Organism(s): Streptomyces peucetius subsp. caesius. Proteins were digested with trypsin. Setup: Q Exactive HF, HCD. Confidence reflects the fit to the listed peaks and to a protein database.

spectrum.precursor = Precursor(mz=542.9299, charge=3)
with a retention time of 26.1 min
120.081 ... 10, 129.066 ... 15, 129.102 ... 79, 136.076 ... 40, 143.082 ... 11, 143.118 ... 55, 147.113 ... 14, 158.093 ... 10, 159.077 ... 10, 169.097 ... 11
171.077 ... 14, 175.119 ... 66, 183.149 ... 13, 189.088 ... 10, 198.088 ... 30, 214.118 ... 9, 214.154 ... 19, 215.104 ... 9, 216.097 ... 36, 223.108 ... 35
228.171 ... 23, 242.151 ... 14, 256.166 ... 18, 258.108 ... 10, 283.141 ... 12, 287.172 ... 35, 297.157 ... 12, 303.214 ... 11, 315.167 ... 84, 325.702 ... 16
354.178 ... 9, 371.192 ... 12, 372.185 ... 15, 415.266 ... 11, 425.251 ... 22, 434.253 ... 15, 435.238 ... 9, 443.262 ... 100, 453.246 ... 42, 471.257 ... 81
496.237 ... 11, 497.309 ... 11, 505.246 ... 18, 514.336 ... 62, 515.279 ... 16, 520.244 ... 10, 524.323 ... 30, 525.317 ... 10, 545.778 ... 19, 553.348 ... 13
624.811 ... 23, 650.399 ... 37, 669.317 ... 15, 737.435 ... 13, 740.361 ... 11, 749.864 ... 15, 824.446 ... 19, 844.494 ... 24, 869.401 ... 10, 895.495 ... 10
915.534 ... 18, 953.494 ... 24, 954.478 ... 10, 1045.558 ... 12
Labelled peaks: [(175.119, "y1"), (136.076, "immonium Y"), (216.097, "b3"), (198.088, "b3-18"), (953.494, "y7"), (624.811, "y10(2+)"), (824.446, "y6"), (545.778, "y8(2+)"), (749.864, "y12(2+)"), (434.253, "y3"), (129.066, "b2"), (303.214, "y2"), (520.244, "internal ENYL"), (158.093, "y1-17")]
Suggested sequence: GASYGTHENYLMKR (0.99)
Formula: C70H107N21O22S | Theoretical neutral mass: 1625.7620 Da | Precursor mass error: +3.6 ppm | Matched intensity: 22% | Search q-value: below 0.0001 | Residues whose order the peaks leave open: G1-A2, G5-T6, N9-L11